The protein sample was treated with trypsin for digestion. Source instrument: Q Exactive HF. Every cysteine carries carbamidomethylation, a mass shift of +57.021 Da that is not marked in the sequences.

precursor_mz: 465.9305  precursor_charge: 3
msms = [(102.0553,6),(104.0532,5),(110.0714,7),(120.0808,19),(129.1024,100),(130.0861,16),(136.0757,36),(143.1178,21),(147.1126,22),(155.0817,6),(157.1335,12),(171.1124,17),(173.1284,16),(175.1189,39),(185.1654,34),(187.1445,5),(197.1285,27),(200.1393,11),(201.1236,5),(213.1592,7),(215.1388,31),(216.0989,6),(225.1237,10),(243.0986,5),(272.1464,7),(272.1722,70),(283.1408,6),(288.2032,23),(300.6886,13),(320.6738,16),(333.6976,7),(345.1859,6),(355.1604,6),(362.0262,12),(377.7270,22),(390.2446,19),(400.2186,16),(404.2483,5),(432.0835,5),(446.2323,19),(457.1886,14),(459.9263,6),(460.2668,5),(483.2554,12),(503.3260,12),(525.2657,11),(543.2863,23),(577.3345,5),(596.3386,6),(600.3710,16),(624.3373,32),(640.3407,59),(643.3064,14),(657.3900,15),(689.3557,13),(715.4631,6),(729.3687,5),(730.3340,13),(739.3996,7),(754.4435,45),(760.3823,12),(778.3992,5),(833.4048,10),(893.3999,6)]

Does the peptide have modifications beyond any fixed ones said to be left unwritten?
No reportable modification.

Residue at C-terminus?
The residue is lysine (K).

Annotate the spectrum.
m/z 147.11: y1
m/z 404.25: y3
m/z 503.33: y4
m/z 600.37: y5
m/z 300.69: y5²⁺
m/z 657.39: y6
m/z 754.44: y7
m/z 377.73: y7²⁺
m/z 577.33: y11²⁺
m/z 543.29: b5
m/z 272.15: b5²⁺
m/z 739.40: b7
m/z 129.10: y1-H2O
m/z 130.09: y1-NH3
m/z 225.12: b2-H2O
m/z 525.27: b5-H2O
m/z 624.34: b6-H2O
m/z 778.40: b8-H2O
m/z 102.06: a1
m/z 215.14: a2
m/z 459.93: parent-H2O³⁺
m/z 400.22: int GDKV

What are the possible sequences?
ELGDKVPGPVKEK
Confidence: probable
Other candidates: none in contention

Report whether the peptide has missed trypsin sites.
Missed after K5 and K11; count 2.